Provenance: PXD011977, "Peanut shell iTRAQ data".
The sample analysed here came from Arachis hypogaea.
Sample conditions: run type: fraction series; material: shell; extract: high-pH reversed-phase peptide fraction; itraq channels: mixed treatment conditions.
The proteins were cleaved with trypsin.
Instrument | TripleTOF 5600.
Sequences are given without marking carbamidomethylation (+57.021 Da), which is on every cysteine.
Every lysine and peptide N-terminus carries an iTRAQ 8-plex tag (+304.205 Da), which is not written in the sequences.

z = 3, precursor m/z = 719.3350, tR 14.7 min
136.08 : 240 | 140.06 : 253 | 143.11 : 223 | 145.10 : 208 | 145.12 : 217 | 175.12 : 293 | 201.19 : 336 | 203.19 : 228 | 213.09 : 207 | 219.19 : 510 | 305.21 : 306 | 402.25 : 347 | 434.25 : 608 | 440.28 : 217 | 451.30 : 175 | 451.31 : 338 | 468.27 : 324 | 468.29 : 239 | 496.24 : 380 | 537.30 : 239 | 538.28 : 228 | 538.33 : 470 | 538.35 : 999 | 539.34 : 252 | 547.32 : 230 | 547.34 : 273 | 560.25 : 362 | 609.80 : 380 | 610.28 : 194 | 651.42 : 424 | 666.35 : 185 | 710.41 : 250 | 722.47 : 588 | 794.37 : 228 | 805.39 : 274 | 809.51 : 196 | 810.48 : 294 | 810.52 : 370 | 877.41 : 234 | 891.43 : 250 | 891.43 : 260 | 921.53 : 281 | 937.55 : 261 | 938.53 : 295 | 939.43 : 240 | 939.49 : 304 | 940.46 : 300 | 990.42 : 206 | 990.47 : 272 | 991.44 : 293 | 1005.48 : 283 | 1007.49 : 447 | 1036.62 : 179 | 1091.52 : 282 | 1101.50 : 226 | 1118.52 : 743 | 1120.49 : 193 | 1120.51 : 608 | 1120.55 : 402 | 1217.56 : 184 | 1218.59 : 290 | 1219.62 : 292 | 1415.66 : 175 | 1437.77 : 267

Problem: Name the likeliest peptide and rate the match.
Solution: EIYGGDPN(deam)GGPNYDAGVR - good, 95%

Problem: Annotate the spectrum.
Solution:
* 175.12 = y1
* 305.21 = cleaved tag
* 402.25 = y4
* 434.25 = b1
* 547.34 = b2
* 710.41 = b3
* 794.37 = y7
* 891.43 = y8
* 1005.48 = y10
* 1120.51 = y11
* 1217.56 = y12

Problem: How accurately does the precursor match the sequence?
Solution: m/z (calc) = 719.3448; error = -13.6 ppm.

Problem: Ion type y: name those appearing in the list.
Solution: y1, y4, y7, y8, y10, y11 and y12.